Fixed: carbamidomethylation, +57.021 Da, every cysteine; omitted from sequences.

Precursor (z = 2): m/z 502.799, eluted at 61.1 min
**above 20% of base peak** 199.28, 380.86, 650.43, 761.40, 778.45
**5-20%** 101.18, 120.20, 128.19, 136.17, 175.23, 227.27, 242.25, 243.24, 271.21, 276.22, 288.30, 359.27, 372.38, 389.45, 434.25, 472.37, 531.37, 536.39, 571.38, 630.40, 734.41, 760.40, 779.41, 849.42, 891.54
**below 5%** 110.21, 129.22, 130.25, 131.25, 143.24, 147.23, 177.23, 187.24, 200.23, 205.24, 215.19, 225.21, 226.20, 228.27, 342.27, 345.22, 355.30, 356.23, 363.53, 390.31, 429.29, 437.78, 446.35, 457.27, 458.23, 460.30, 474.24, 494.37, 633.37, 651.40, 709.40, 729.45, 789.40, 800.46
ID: LLQNFTIR [high]
Mods: none
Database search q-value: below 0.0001
Neutral mass: 1003.583 Da
Peak identities: 120.20 is imm(F); 175.23 is y1; 199.28 is a2; 227.27 is b2; 271.21 is y2-NH3; 288.30 is y2; 355.30 is b3; 372.38 is y3-NH3; 380.86 is y6-H2O++; 389.45 is y3; 390.31 is y3 isotope; 446.35 is y7++; 536.39 is y4; 633.37 is y5-NH3; 650.43 is y5; 651.40 is y5 isotope; 760.40 is y6-H2O; 761.40 is y6-NH3; 778.45 is y6; 779.41 is y6 isotope; 891.54 is y7

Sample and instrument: Taxon: Salmonella phage SPN3US. Conditions of this sample: material: cells; medium: M9CA medium with glucose. Enzymatic digestion was performed using trypsin. The spectra were recorded on Orbitrap Fusion Lumos. Fragment m/z values are accurate only to about 0.5.